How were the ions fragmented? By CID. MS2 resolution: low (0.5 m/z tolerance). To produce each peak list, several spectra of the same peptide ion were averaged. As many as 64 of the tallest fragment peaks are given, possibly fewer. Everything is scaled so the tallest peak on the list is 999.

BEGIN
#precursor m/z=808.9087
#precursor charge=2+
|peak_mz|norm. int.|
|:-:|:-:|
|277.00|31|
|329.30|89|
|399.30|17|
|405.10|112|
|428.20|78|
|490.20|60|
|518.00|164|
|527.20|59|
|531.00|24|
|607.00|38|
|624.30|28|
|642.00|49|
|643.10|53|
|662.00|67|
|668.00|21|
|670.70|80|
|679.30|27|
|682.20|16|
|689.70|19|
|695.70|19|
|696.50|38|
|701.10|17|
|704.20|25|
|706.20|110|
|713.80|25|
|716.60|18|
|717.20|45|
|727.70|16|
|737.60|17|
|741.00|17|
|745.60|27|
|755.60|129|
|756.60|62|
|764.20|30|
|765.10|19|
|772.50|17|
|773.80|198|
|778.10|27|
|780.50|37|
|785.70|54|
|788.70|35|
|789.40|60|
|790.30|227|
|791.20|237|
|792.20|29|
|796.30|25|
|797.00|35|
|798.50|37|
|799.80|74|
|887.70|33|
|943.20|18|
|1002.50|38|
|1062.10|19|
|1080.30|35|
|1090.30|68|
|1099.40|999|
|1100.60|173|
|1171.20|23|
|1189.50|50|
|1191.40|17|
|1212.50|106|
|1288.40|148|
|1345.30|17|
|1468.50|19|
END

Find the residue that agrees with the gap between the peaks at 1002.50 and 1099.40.
Gap 96.90: proline (P), residue mass 97.05.

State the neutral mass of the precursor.
1615.803 Da, where the mass equals 2 times (m/z − 1.00728).

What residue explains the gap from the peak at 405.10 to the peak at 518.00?
Gap: 112.90 | Match: leucine or isoleucine (L/I) | Residue mass: 113.08

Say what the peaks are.
329.30 is y3 +GPR, 428.20 is y4 +V, 527.20 is y5 +V, 1002.50 is y9, 1099.40 is y10 +P, 1212.50 is y11 +L, 607.00 is y11(2+), 670.70 is y12(2+) +Q, 277.00 is b2 +FE, 405.10 is b3 +Q, 518.00 is b4 +L, 1090.30 is b9, 1189.50 is b10 +V, 1288.40 is b11 +V, 490.20 is a4, 799.80 is precursor-H2O(2+), 1100.60 is y10+i

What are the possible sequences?
FEQLPDC[Carbamidomethyl]SLVVGPR (confident)

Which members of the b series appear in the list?
b2, b3, b4, b9, b10 and b11.